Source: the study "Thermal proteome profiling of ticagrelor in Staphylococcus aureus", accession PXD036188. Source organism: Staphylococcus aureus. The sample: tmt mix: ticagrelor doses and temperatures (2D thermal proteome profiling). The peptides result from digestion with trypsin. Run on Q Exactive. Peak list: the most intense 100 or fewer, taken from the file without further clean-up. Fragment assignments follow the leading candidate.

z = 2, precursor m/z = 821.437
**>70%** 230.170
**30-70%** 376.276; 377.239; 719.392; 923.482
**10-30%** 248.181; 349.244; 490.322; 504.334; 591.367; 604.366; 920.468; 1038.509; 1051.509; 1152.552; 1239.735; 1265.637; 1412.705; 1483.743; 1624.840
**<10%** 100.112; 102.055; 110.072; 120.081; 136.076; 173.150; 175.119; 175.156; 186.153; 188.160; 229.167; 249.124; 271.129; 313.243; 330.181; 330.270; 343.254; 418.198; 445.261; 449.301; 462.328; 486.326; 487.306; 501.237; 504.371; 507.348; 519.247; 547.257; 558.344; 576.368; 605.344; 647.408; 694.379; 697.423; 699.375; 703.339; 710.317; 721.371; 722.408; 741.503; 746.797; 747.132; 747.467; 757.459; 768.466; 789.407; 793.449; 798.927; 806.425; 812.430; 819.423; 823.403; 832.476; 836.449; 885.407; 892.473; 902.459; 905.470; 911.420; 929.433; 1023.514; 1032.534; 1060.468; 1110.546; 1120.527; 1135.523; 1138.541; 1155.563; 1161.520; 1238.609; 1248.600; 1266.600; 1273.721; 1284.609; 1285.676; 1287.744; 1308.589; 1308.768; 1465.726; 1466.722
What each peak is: 376.276 [y(1) +K(tmt)], 504.334 [y(2) +Q], 591.367 [y(3) +S], 722.408 [y(4) +M], 836.449 [y(5) +N], 923.482 [y(6) +S], 1038.509 [y(7) +D], 1152.552 [y(8) +N], 1265.637 [y(9) +L], 377.239 [b(1) +(tmt)-F], 490.322 [b(2) +L], 604.366 [b(3) +N], 719.392 [b(4) +D], 806.425 [b(5) +S], 920.468 [b(6) +N], 1051.509 [b(7) +M], 1138.541 [b(8) +S], 1266.600 [b(9) +Q], 486.326 [y(2)-18], 487.306 [y(2)-17], 819.423 [y(5)-17], 905.470 [y(6)-18], 1135.523 [y(8)-17], 902.459 [b(6)-18], 1120.527 [b(8)-18], 1248.600 [b(9)-18], 349.244 [a(1)], 462.328 [a(2)], 576.368 [a(3)], 892.473 [a(6)], 1023.514 [a(7)], 1110.546 [a(8)], 1238.609 [a(9)], 812.430 [precursor-18^2], 120.081 [F immonium], 230.170 [intact tag]
Call: (tmt)-FLNDSNMSQK(tmt)
Match probability: 0.99
Modifications: a TMT 6/10/11-plex tag on the N-terminus and a TMT 6/10/11-plex tag on K10 | Formula: C65[13C]8H118N16[15N]2O22S | Bond coverage: 9 of 9 | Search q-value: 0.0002 | Measured neutral mass: 1640.859 Da | Order not shown by the fragments: none